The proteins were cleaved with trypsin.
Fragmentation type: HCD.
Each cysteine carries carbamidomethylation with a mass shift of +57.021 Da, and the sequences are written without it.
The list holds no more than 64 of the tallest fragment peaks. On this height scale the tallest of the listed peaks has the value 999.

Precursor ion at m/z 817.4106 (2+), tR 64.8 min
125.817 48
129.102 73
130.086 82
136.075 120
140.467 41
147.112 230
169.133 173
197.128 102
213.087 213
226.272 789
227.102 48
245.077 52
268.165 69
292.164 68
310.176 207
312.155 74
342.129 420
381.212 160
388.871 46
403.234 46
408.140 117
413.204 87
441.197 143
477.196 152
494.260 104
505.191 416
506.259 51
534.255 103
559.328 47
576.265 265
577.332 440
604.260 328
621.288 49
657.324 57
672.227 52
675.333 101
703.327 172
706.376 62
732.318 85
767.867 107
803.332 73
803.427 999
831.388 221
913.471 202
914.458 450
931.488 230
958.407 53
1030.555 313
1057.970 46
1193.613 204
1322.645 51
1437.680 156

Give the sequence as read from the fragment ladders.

Precursor at m/z 817.4106 and 2+, hence neutral mass 1632.807 Da.

y ladder (C-terminus first), start = water + proton (19.018):
y1 147.112: +128.094 = K
y2 310.176: +163.064 = Y
y3 381.212: +71.036 = A
y5 577.332: +196.120 = a gap that fits P + V (order open)
y6 706.376: +129.044 = E
y7 803.427: +97.051 = P
y8 931.488: +128.061 = Q
y9 1030.555: +99.067 = V
y10 1193.613: +163.058 = Y
y11 1322.645: +129.032 = E
y12 1437.680: +115.035 = D
From the last y ion up to MH+: 196.13 = a gap that fits P + V (order open)

The b ions, taken from the N-terminus, build up from a proton (1.007):
b2 197.128: +196.121 = a gap that fits P + V (order open)
b3 312.155: +115.027 = D
b4 441.197: +129.042 = E
b5 604.260: +163.063 = Y
b6 703.327: +99.067 = V
b7 831.388: +128.061 = Q

Result: [gap 196.121]DEYVQPE[gap 196.120]AYK, incomplete where a mass is shown.

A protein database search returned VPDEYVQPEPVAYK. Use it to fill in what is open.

196.121: VP, 196.121 by calculation
196.120: PV, 196.121 by calculation
Whole peptide: calculated 1632.804 Da, measured 1632.807.

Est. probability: 99%
Peaks accounted for:
y7	803.427
y8-NH3	914.458
y5	577.332
internal PDE	342.129
internal PDEY	505.191
b5	604.260
y9	1030.555
a5	576.265
y1	147.112
y8	931.488
b7	831.388
internal PD	213.087
y2	310.176
y10	1193.613
y8-H2O	913.471
a2	169.133
b6	703.327
y3	381.212
y12	1437.680
b4	441.197
Y immonium	136.075
internal DEY	408.140
y13++	767.867
internal PEPVA	494.260
b2	197.128
a6	675.333
a4	413.204
internal PDEYVQ	732.318
y1-NH3	130.086
b3	312.155
y1-H2O	129.102
internal PVA	268.165
y2-H2O	292.164
y6	706.376
internal PEPVAY	657.324
internal DE	245.077
y11	1322.645
internal PE	227.102